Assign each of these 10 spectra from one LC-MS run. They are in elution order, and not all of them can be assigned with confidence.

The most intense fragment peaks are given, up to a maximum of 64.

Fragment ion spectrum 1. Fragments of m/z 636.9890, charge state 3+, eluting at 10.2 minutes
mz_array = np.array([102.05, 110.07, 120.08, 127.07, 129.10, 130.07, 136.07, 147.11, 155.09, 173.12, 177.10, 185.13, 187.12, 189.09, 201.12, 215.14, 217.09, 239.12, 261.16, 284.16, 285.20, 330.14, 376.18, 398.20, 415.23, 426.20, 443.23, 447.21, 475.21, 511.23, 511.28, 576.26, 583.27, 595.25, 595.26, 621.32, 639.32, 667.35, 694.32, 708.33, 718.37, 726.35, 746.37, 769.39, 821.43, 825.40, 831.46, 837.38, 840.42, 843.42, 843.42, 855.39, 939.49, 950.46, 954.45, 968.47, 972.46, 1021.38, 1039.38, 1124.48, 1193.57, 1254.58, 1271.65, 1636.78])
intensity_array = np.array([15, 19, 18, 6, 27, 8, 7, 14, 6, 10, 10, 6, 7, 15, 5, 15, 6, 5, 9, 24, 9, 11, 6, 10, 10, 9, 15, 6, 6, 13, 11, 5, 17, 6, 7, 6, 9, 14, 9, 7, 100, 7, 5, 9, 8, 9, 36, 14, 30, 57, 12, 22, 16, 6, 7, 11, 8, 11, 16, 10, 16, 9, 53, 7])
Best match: HTLTGESELVAEQHEVK picked at isotope +2 (90%)
Molecular formula: C81H131N23O30 | Backbone bonds with an ion: 7 of 16
Explained peaks: immonium E 102.05; immonium H 110.07; b2 239.12; y6-H2O++ 376.18; b6 639.32; b7-H2O 708.33; b7 726.35; y6 769.39; b8-H2O 837.38; y7 840.42; b8 855.39; y8 939.49; b9-H2O 950.46; b9 968.47

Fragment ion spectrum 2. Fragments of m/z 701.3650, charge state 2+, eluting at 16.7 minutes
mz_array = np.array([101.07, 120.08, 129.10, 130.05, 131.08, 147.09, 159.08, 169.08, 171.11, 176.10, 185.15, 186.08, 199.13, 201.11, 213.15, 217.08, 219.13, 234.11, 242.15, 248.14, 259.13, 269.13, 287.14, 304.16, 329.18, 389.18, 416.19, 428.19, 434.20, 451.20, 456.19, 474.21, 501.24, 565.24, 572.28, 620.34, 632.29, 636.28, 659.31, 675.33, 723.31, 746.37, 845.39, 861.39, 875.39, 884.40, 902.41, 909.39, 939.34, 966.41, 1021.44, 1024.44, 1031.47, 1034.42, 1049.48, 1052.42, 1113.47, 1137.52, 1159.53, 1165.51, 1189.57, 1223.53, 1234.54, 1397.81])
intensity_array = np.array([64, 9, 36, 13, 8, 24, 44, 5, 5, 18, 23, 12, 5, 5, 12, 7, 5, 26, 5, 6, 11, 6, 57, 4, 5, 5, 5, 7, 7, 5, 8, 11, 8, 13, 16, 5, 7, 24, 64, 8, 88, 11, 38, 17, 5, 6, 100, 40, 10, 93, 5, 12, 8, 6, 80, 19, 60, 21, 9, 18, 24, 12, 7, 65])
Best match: IVTGAVDAGLDENK (65%)
Explained peaks: y6 675.33; y7 746.37; y8 861.39; y12 1189.57

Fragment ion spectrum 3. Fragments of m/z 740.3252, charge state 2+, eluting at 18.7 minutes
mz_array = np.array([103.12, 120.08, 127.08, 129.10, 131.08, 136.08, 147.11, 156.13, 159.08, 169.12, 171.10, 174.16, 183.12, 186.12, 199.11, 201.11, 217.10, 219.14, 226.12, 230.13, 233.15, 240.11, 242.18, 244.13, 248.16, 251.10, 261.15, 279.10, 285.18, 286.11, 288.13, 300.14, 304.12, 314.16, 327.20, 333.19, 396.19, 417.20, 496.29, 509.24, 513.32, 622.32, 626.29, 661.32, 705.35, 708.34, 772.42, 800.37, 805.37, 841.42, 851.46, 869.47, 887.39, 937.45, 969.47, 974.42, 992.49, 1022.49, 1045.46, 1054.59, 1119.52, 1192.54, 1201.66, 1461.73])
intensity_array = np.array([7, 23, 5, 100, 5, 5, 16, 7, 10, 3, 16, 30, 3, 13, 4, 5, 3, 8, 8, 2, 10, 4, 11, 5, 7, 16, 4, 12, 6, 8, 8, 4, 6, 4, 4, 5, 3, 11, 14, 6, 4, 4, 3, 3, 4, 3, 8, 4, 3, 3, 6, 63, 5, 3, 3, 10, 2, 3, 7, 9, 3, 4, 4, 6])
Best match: SAEFASSSSSMNFK (90%)
Molecular formula: C62H94N16O24S | Backbone bonds with an ion: 6 of 13
Explained peaks: immonium F 120.08; y1-H2O 129.10; a2 131.08; y5 626.29; y7 800.37; y8 887.39; y9 974.42; y10 1045.46; y11 1192.54

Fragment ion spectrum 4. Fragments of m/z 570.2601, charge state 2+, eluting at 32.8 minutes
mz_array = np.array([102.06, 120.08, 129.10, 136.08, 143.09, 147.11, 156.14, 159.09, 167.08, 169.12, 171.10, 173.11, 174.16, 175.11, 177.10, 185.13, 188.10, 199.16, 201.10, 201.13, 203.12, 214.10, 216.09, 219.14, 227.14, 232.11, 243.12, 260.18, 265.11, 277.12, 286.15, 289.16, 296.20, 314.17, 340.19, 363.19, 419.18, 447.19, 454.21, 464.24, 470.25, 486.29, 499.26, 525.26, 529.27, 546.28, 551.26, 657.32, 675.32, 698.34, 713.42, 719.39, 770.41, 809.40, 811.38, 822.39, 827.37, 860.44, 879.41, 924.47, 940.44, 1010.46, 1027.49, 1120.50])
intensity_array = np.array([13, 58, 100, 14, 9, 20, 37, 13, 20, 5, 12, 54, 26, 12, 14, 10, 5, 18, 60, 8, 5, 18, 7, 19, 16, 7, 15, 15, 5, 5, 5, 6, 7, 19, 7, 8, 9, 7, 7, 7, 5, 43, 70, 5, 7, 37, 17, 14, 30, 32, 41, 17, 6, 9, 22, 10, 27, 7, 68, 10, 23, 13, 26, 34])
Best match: QMGFEWANR picked at isotope +1 (99%)
Molecular formula: C50H71N15O14S | Backbone bonds with an ion: 5 of 8
Explained peaks: immonium F 120.08; a2 232.11; y2 289.16; y4 546.28; y5-H2O 657.32; y5 675.32; y6 822.39; y7 879.41

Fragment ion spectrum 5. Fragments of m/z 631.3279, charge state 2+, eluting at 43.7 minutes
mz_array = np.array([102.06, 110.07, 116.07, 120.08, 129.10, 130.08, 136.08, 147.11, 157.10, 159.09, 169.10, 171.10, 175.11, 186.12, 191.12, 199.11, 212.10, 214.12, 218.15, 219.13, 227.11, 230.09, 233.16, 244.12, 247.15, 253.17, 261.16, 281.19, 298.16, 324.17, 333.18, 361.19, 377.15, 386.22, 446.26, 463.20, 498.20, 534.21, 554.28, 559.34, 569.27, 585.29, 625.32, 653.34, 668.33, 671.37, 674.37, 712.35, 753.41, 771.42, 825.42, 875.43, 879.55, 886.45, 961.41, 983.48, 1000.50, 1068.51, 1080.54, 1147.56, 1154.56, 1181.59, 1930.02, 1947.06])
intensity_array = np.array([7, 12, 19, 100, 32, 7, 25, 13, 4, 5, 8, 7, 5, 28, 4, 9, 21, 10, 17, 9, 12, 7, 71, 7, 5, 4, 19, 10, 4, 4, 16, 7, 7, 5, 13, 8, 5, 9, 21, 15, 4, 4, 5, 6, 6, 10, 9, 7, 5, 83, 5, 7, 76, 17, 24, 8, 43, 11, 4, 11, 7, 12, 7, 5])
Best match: LFNDPDLLDAK picked at isotope +1 (99%)
Molecular formula: C57H89N13O19 | Backbone bonds with an ion: 10 of 10
Explained peaks: immonium F 120.08; y1 147.11; y2 218.15; a2 233.16; b2 261.16; y3 333.18; internal FND 377.15; y7++ 386.22; y4 446.26; internal PDLLD 554.28; y5 559.34; b5-H2O 569.27; internal PDLLDA 625.32; y6 674.37; y7-H2O 753.41; y7 771.42; y8 886.45; y9-NH3 983.48; y9 1000.50; y10 1147.56

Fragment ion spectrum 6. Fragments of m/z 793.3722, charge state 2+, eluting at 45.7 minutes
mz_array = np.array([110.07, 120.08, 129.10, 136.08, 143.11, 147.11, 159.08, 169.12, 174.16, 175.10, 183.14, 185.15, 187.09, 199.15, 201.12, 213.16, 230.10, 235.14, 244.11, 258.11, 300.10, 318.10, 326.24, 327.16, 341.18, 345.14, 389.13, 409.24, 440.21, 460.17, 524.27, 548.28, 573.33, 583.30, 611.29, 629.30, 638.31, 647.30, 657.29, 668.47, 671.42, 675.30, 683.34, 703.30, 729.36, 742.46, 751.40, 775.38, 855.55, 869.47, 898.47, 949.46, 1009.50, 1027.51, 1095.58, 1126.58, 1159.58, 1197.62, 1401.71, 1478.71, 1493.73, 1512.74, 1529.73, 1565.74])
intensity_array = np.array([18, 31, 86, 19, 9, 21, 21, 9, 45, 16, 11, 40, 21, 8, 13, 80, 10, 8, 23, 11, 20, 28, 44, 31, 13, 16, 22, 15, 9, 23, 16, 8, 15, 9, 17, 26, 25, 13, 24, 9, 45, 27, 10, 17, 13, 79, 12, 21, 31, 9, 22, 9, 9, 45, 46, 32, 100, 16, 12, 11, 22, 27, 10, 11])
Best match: DSDAAVEFINN(deam)YVK (95%)
Molecular formula: C70H104N16O26 | Backbone bonds with an ion: 9 of 13
Explained peaks: immonium F 120.08; y1-H2O 129.10; immonium Y 136.08; internal DAA 258.11; b3 318.10; internal SDAA 345.14; b4 389.13; y3 409.24; b5 460.17; y4 524.27; y5 638.31; y12-H2O++ 683.34; y6 751.40; y7 898.47; y8-H2O 1009.50; y8 1027.51; y9 1126.58; y10 1197.62

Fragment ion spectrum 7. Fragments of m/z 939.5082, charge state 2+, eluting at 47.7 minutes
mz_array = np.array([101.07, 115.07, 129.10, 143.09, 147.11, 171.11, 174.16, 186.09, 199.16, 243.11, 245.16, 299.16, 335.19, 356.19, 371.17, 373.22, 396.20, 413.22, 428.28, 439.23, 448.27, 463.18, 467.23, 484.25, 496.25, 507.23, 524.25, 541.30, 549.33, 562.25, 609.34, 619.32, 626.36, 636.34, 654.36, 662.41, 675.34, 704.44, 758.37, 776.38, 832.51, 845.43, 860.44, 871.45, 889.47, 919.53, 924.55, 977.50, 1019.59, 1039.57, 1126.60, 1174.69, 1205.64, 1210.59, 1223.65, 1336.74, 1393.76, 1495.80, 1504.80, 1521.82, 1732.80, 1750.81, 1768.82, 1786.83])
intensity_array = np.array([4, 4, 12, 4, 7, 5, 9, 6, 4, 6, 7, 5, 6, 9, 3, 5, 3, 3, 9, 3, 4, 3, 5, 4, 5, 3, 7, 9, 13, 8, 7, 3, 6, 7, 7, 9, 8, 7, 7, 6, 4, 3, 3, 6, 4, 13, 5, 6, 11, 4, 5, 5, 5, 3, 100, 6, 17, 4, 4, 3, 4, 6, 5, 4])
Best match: LGGQQGLPSDYVITLSTK picked at isotope +1 (99%)
Molecular formula: C83H137N21O28 | Backbone bonds with an ion: 12 of 17
Explained peaks: immonium Q 101.07; y1 147.11; b2 171.11; internal GGQ 243.11; y3 335.19; b4 356.19; internal GGQQ 371.17; internal PSDY 463.18; b5-NH3 467.23; b5 484.25; b6-NH3 524.25; y5 549.33; internal PSDYV 562.25; a7 626.36; b7-H2O 636.34; b7 654.36; y6 662.41; internal PSDYVI 675.34; y8 924.55; y9 1039.57; y10 1126.60; y11-H2O 1205.64; y11 1223.65; y12 1336.74; y13 1393.76; y14-NH3 1504.80; y14 1521.82

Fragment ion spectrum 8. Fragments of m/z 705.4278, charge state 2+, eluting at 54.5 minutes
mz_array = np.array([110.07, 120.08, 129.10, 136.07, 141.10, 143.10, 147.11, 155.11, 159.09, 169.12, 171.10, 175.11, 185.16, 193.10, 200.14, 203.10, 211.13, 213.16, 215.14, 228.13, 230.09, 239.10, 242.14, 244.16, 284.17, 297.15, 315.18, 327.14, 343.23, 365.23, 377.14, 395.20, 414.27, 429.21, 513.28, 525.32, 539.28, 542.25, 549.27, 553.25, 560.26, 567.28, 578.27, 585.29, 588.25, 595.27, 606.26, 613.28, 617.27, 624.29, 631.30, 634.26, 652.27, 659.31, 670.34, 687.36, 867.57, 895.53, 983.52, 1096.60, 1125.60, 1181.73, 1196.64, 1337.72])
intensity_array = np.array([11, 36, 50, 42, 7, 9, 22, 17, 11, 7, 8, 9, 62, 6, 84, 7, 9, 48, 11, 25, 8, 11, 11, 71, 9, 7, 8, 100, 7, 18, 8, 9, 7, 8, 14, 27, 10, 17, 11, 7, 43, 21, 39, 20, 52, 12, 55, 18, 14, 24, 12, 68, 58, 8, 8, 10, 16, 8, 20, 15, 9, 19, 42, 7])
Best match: NINSLQILVAVPK picked at isotope +1 (99%)
Molecular formula: C64H113N17O18 | Backbone bonds with an ion: 8 of 12
Explained peaks: y1-H2O 129.10; y1 147.11; a2 200.14; b2 228.13; y2 244.16; y3 343.23; y4 414.27; b4 429.21; b6 670.34; y8 867.57; y11 1181.73

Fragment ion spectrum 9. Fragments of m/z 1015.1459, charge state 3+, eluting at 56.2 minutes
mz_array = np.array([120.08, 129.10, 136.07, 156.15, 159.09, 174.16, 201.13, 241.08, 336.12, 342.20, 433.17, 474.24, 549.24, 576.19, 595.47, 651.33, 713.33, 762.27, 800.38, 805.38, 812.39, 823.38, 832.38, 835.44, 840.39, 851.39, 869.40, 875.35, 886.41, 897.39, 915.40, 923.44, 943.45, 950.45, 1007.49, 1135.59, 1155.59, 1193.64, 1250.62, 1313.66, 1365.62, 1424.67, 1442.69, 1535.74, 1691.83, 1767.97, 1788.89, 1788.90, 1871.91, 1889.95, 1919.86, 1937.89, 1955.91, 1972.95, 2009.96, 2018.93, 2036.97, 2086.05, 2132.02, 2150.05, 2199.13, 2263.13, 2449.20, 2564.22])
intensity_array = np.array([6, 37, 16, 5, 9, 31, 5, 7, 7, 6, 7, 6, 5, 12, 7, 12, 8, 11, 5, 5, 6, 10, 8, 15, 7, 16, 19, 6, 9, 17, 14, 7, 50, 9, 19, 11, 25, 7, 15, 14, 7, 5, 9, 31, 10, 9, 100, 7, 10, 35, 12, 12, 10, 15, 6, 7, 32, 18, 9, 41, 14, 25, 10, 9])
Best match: EEGYDWLIM(ox)TPGVGLDDKGDALGQQYR picked at isotope +1 (90%); else EEGYDWLIMTP(ox)GVGLDDKGDALGQQYR picked at isotope +1 (10%)
Molecular formula: C133H200N34O46S | Backbone bonds with an ion: 16 of 26
Explained peaks under the best match: immonium Y 136.07; immonium W 159.09; b2-H2O 241.08; internal GYD 336.12; b5-H2O 576.19; y5 651.33; b6-H2O 762.27; y7 835.44; b7-H2O 875.35; y8 950.45; y9 1007.49; y10 1135.59; y11 1250.62; y12 1365.62; y14 1535.74; y16 1691.83; y17 1788.89; y18-H2O 1871.91; y18 1889.95; b18-NH3 2018.93; y19 2036.97; y20-CH4SO 2086.05; y20-H2O 2132.02; y20 2150.05; y21-CH4SO 2199.13; y21 2263.13; y22 2449.20; y23 2564.22

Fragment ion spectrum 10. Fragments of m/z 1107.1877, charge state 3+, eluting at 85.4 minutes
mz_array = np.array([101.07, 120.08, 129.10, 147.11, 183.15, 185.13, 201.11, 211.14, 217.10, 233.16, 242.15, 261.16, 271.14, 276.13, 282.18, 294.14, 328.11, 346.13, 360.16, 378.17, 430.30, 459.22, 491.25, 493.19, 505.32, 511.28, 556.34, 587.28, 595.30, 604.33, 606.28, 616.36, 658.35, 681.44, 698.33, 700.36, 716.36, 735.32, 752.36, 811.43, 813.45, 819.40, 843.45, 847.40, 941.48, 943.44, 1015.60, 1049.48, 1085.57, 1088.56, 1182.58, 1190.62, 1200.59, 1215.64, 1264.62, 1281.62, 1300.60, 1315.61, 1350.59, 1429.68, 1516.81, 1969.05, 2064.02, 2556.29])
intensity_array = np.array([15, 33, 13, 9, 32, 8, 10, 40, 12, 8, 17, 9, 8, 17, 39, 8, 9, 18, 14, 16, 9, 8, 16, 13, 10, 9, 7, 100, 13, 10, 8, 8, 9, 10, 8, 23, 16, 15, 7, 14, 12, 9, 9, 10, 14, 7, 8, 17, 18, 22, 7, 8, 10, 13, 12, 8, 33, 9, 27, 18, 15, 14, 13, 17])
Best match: DTEFIELYDNFISTTVNDDGSQLLPEGER picked at isotope +2 (85%)
Molecular formula: C144H217N35O55 | Backbone bonds with an ion: 11 of 28
Explained peaks: immonium Q 101.07; immonium F 120.08; y5++ 294.14; b3-H2O 328.11; b3 346.13; internal TEF-H2O 360.16; internal TEF 378.17; internal TEFI 491.25; b4 493.19; y5 587.28; b5 606.28; y6 700.36; b6 735.32; y7 813.45; y10 1085.57; y11-H2O 1182.58; y11 1200.59; y12 1315.61; y13 1429.68

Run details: Digestion of the proteins employed trypsin.